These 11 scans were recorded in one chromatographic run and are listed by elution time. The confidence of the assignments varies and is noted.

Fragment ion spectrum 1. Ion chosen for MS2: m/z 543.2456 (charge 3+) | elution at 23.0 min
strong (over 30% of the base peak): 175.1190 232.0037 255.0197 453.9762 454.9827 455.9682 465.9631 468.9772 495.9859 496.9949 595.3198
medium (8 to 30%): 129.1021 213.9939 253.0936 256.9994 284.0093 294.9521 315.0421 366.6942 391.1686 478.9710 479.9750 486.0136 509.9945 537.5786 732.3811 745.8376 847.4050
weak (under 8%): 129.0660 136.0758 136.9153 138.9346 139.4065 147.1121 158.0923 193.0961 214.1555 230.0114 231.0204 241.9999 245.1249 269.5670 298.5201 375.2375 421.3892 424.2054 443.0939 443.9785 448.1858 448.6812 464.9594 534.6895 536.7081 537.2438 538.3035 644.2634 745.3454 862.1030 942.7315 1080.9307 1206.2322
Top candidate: HN[+0.9840]ERQDDHGYISR 90%
Theoretical neutral mass: 1626.7135 Da; Error: +0.9 ppm; Observed mass: 1626.715 Da
Peak identities: y1 175.1190, y3 375.2375, y4 538.3035, y5 595.3198, y6 732.3811, y6++ 366.6942, y7 847.4050, y7++ 424.2054, y12++ 745.8376, b2 253.0936, b6++ 391.1686, b7++ 448.6812, y1-NH3 158.0923, y2-NH3 245.1249, b9-H2O++ 536.7081, prec-H2O+++ 537.2438, prec-NH3+++ 537.5786, immonium Y 136.0758

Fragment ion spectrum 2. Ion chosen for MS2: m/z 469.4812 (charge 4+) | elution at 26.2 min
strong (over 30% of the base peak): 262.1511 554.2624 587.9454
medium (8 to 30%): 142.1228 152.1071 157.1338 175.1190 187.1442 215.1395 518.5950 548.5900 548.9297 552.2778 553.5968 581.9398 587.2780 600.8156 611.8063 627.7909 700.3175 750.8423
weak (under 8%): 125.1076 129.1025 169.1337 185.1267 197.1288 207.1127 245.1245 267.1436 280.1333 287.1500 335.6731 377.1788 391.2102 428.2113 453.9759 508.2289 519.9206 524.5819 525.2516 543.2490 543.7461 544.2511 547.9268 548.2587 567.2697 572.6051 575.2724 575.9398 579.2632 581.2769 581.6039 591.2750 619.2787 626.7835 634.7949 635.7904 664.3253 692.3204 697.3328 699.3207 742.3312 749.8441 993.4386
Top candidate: LTSFRP[+15.9949]AAC[+57.0215]ANHRDSR 60%
Observed mass: 1873.896 Da
Peak identities: y1 175.1190, y2 262.1511, y3 377.1788, y4++ 267.1436, y5++ 335.6731, y7++ 428.2113, y8++ 508.2289, y9++ 543.7461, y10++ 579.2632, y11++ 635.7904, y13+++ 525.2516, y14+++ 554.2624, y15+++ 587.9454, b2 215.1395, y2-NH3 245.1245, y11-H2O++ 626.7835, b2-H2O 197.1288, a2 187.1442, SFR internal 391.2102, y9++ M+1 544.2511

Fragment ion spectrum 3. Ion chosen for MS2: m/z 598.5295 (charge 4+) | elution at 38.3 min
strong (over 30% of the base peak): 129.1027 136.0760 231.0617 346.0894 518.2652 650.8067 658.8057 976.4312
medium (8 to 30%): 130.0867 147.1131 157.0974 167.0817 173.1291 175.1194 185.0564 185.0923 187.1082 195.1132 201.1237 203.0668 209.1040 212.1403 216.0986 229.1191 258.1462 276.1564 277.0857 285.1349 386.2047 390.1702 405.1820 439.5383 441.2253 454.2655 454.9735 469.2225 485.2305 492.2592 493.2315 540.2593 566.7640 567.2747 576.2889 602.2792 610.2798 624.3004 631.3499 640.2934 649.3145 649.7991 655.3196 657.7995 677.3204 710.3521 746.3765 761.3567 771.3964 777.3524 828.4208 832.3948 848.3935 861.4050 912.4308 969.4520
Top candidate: KM[+15.9949]EIIDDDVP[+15.9949]SFHAHGYQEK 25%; alternatively KM[+15.9949]EIIDDDVPSFHAH[+15.9949]GYQEK 20%; alternatively KM[+15.9949]EIIDDDVPSFH[+15.9949]AHGYQEK 20%
Observed mass: 2390.089 Da
Peak identities, taking the likeliest candidate: y1 147.1131, y2 276.1564, y4 567.2747, y5 624.3004, y6 761.3567, y7 832.3948, y8 969.4520, y8++ 485.2305, y10++ 602.2792, y11++ 658.8057, y11+++ 439.5383, b3 405.1820, b4 518.2652, b5 631.3499, b6 746.3765, b7 861.4050, b8 976.4312, y1-H2O 129.1027, y1-NH3 130.0867, y2-H2O 258.1462, y3-H2O 386.2047, y11-H2O++ 649.7991, b2-CH4SO 212.1403, b4-CH4SO 454.2655, b8-CH4SO 912.4308, ID-CO internal 201.1237, DD-CO internal 203.0668, HA internal 209.1040, ID internal 229.1191, DD internal 231.0617, M[+15.9949]E internal 277.0857, FH internal 285.1349, DDD internal 346.0894, M[+15.9949]EI internal 390.1702, FHAH internal 493.2315, immonium Y 136.0760

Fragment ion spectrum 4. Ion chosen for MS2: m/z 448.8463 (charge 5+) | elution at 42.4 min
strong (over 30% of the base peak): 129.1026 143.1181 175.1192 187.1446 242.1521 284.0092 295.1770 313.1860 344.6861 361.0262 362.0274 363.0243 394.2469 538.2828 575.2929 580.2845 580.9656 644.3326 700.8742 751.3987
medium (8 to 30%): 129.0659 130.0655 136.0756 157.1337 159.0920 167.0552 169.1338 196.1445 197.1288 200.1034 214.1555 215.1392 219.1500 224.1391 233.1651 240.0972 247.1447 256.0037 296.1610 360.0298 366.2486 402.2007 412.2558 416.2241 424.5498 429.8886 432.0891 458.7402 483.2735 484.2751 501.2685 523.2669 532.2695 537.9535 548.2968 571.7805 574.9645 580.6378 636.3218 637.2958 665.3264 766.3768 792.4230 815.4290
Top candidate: QLAVAQQTLKNELDRYH[+57.0215]R 70%
Observed mass: 2239.195 Da
Peak identities: y1 175.1192, y4++ 344.6861, y5++ 402.2007, y6++ 458.7402, y7++ 523.2669, y8++ 580.2845, y9++ 644.3326, y9+++ 429.8886, y10++ 700.8742, y11++ 751.3987, y11+++ 501.2685, y12++ 815.4290, b2 242.1521, b3 313.1860, b4 412.2558, b2-H2O 224.1391, b3-H2O 295.1770, b3-NH3 296.1610, b4-H2O 394.2469, a2 214.1555, immonium Y 136.0756

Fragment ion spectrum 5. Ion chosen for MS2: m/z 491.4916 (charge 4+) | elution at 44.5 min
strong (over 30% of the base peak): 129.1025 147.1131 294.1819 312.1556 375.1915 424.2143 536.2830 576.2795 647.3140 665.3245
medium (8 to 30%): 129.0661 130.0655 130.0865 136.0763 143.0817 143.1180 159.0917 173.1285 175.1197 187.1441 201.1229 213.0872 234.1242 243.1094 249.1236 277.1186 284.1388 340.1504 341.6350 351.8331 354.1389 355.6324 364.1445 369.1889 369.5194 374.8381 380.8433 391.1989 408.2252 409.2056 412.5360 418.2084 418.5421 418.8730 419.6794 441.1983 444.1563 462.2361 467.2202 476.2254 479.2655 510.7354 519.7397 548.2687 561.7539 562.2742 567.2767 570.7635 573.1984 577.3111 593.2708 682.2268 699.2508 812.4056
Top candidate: M[+15.9949]D[-18.0106]AQEHKISLFEGANFK 60%; alternatively M[+15.9949]DAQE[-18.0106]HKISLFEGANFK 25%
Observed mass: 1961.937 Da
Peak identities, taking the likeliest candidate: y1 147.1131, y2 294.1819, y3 408.2252, y4 479.2655, y5 536.2830, y6 665.3245, y7 812.4056, b4 444.1563, b5 573.1984, b6++ 355.6324, b7++ 419.6794, b8++ 476.2254, b9++ 519.7397, b10++ 576.2795, y1-H2O 129.1025, y1-NH3 130.0865, y3-NH3 391.1989, y4-NH3 462.2361, y6-H2O 647.3140, b8-H2O++ 467.2202, b9-H2O++ 510.7354, b10-H2O++ 567.2767, GA internal 129.0661, IS-CO internal 173.1285, IS internal 201.1229, GAN internal 243.1094, FE-CO internal 249.1236, FE internal 277.1186

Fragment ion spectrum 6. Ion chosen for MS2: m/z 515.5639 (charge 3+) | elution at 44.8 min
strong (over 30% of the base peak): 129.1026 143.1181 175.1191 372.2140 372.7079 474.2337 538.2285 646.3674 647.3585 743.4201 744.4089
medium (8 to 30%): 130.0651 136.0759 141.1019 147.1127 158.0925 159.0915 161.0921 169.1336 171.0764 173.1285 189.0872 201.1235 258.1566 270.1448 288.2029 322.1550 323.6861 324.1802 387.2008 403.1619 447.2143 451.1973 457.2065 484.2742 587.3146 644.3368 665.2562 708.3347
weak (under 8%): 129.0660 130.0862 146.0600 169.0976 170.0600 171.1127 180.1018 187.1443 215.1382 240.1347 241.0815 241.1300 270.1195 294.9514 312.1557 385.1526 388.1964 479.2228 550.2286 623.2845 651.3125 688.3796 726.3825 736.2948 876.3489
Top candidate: APSW[+31.9898]FDTGLSEM[+15.9949]R 35%
Observed mass: 1543.670 Da
Peak identities: y1 175.1191, y2 322.1550, y3 451.1973, y4 538.2285, y5 651.3125, y6 708.3347, b2 169.0976, b6 736.2948, y1-NH3 158.0925, y2-CH4SO 258.1566, y3-CH4SO 387.2008, y4-CH4SO 474.2337, y5-CH4SO 587.3146, y6-CH4SO 644.3368, b8-H2O 876.3489, a2 141.1019, immonium W 159.0915

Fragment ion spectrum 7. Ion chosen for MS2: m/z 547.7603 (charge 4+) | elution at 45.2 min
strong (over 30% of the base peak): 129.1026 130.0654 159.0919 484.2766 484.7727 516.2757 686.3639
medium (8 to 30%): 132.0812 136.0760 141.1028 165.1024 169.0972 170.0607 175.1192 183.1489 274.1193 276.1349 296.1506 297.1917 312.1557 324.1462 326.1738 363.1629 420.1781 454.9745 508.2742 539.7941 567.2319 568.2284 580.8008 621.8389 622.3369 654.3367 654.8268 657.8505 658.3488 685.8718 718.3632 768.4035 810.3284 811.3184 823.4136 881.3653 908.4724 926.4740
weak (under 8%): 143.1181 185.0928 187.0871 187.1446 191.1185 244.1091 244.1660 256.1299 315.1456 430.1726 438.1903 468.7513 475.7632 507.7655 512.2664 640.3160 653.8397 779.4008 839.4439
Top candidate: HWNEWGAFQ[+0.9840]PQM[+15.9949]QSLRR 85%; alternatively HWNEWGAFQ[+0.9840]P[+15.9949]QMQSLRR 10%
Theoretical neutral mass: 2187.0068 Da; Error: +2.4 ppm; Observed mass: 2187.012 Da
Peak identities, taking the likeliest candidate: y1 175.1192, y8++ 516.2757, y9++ 580.8008, y10++ 654.3367, y12++ 718.3632, b2 324.1462, b3 438.1903, b4 567.2319, b6 810.3284, b7 881.3653, y8-CH4SO++ 484.2766, y8-NH3++ 507.7655, y10-CH4SO++ 622.3369, y12-CH4SO++ 686.3639, b3-H2O 420.1781, a2 296.1506, GAF internal 276.1349, WGA internal 315.1456, WNE internal 430.1726, immonium W 159.0919

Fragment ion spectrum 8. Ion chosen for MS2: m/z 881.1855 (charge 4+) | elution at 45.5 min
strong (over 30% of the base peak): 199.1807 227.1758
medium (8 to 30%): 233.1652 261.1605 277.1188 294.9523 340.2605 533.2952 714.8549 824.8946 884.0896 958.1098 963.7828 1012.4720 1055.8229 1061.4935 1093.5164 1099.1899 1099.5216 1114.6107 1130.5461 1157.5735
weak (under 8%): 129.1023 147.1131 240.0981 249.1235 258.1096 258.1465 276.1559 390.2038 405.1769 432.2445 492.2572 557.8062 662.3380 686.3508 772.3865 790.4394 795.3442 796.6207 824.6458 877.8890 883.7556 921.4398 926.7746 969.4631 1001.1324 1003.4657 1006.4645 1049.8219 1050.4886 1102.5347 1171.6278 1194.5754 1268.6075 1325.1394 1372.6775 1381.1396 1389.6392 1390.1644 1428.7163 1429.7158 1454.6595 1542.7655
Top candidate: IIIFEQENFQGHSH[+57.0215]ELNGPC[+57.0215]PNLKETGVEK 35%; alternatively IIIFEQENFQGH[+57.0215]SHELNGPC[+57.0215]PNLKETGVEK 25%; alternatively IIIFEQENFQGHSHE[+57.0215]LNGPC[+57.0215]PNLKETGVEK 15%
Observed mass: 3520.713 Da
Peak identities, taking the likeliest candidate: y1 147.1131, y2 276.1559, y4 432.2445, y5 533.2952, y6 662.3380, y7 790.4394, y10 1114.6107, y10++ 557.8062, y12++ 686.3508, y13 1428.7163, y13++ 714.8549, y14 1542.7655, y20++ 1130.5461, y21++ 1194.5754, y23++ 1325.1394, y23+++ 883.7556, y24++ 1389.6392, y24+++ 926.7746, y25+++ 969.4631, y26+++ 1012.4720, y27+++ 1061.4935, y28+++ 1099.1899, y28++++ 824.6458, b2 227.1758, b3 340.2605, b13++ 772.3865, y1-H2O 129.1023, y2-H2O 258.1465, y19-NH3++ 1093.5164, y24-NH3++ 1381.1396, a2 199.1807, IF-CO internal 233.1652, EQ-H2O internal 240.0981, FE-CO internal 249.1235, EQ internal 258.1096, IF internal 261.1605, FE internal 277.1188, IFE internal 390.2038, FEQ internal 405.1769, y28++++ M+1 824.8946, y23+++ M+1 884.0896, y28+++ M+1 1099.5216, y13 M+1 1429.7158

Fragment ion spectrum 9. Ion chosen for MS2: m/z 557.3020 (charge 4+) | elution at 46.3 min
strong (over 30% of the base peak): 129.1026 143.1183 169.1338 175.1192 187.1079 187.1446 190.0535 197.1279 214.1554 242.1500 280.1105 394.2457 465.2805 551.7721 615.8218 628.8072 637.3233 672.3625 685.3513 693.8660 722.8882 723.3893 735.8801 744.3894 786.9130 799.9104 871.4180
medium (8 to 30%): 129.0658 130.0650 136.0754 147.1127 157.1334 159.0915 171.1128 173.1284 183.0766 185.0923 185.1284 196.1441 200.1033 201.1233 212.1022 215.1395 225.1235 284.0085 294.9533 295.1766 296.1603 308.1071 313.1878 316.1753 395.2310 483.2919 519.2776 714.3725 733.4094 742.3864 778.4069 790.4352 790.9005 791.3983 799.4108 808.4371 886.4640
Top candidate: unknown
Observed mass: 2225.179 Da

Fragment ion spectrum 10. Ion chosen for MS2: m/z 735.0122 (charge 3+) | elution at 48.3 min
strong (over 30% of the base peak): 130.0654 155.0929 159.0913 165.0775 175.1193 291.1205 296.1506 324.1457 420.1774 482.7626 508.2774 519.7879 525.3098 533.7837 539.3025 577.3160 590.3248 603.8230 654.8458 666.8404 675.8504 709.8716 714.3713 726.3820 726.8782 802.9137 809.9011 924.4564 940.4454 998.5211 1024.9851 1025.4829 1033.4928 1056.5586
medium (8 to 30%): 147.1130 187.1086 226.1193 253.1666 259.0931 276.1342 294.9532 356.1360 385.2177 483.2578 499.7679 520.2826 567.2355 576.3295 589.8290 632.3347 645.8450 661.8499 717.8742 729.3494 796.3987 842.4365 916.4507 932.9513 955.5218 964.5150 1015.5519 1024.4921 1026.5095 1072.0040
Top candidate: HW[+31.9898]NEWGAFQPQMQSLRR 30%; alternatively HWNEW[+31.9898]GAFQPQMQSLRR 5%
Observed mass: 2202.015 Da
Peak identities, taking the likeliest candidate: y1 175.1193, y8 1015.5519, y8++ 508.2774, y10++ 645.8450, y12++ 709.8716, y13++ 802.9137, y15++ 924.4564, y16++ 1033.4928, b2 356.1360, y8-NH3 998.5211, y8-NH3++ 499.7679, y16-H2O++ 1024.4921, y16-NH3++ 1024.9851, prec-NH3+++ 729.3494, GAF internal 276.1342, immonium W 159.0913, y16-NH3++ M+1 1025.4829

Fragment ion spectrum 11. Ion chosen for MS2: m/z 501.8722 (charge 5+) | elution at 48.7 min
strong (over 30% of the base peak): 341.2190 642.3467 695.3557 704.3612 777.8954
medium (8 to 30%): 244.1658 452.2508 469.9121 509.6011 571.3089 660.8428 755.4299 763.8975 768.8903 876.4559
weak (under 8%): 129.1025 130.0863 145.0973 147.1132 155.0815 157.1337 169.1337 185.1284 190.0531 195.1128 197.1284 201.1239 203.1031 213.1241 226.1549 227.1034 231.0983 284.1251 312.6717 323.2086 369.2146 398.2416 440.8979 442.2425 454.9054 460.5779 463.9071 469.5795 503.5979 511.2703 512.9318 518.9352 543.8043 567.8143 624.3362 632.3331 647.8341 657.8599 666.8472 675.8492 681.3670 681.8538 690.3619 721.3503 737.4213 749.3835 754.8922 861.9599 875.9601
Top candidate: LRD[+57.0215]KQWHLEGSFPVLATEPPK 35%; alternatively [+57.0215]-LRDKQWHLEGSFPVLATEPPK 20%; alternatively LRDK[+57.0215]QWHLEGSFPVLATEPPK 5%
Observed mass: 2504.325 Da
Peak identities, taking the likeliest candidate: y1 147.1132, y2 244.1658, y3 341.2190, y5 571.3089, y6 642.3467, y7 755.4299, b3 442.2425, b7++ 511.2703, b8++ 567.8143, b9++ 632.3331, b10++ 660.8428, b10+++ 440.8979, b11++ 704.3612, b11+++ 469.9121, b12++ 777.8954, b12+++ 518.9352, b14++ 875.9601, y1-H2O 129.1025, y1-NH3 130.0863, y2-H2O 226.1549, y3-H2O 323.2086, y4-H2O 452.2508, y6-H2O 624.3362, y6-H2O++ 312.6717, y7-H2O 737.4213, y7-H2O++ 369.2146, b5-NH3 681.3670, b11-H2O++ 695.3557, b12-H2O++ 768.8903, LA-CO internal 157.1337, PV-CO internal 169.1337, LA internal 185.1284, PP internal 195.1128, PV internal 197.1284, TE-CO internal 203.1031, EP internal 227.1034, TE internal 231.0983, b14++ M+1 876.4559

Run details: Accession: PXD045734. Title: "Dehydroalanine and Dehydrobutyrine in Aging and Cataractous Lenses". The specimen is from Homo sapiens. Conditions of this sample: material: lens fiber cells; extract: urea-insoluble fraction; lens region: cortex. Peptides were produced with trypsin as the protease. Recorded with HCD fragmentation (instrument: Q Exactive).